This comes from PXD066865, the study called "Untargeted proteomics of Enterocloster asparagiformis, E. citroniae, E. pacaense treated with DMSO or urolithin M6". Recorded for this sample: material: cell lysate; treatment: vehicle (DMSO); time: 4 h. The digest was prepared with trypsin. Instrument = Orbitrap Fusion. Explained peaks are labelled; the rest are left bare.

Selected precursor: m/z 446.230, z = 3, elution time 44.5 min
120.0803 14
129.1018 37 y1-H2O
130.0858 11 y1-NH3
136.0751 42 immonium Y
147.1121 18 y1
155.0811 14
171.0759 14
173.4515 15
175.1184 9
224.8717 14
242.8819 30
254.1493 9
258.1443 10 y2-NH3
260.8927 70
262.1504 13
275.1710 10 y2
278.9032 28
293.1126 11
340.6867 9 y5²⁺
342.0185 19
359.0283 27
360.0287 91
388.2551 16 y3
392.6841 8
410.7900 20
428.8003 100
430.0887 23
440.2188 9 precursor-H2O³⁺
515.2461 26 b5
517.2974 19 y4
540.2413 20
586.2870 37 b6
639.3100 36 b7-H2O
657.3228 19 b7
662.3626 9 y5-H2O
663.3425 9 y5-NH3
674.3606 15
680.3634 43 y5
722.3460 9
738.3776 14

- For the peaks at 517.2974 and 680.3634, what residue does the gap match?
  The difference is 163.0660, which corresponds to tyrosine (Y), residue mass 163.0633.

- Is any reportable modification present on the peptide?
  No modifications to list.

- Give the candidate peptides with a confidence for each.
  1. KAEADAAYEIQK - secure, 99%

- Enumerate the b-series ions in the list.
  b5, b6 and b7.

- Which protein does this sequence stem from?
  Flotillin (ABID13_003484, A0ABV2G0M6, Enterocloster citroniae), residues 256 to 267 (shared; other genes: 3).

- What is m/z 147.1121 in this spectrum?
  The ion observed at m/z 147.1121 is y1. It represents the last residue (K), charge 1+.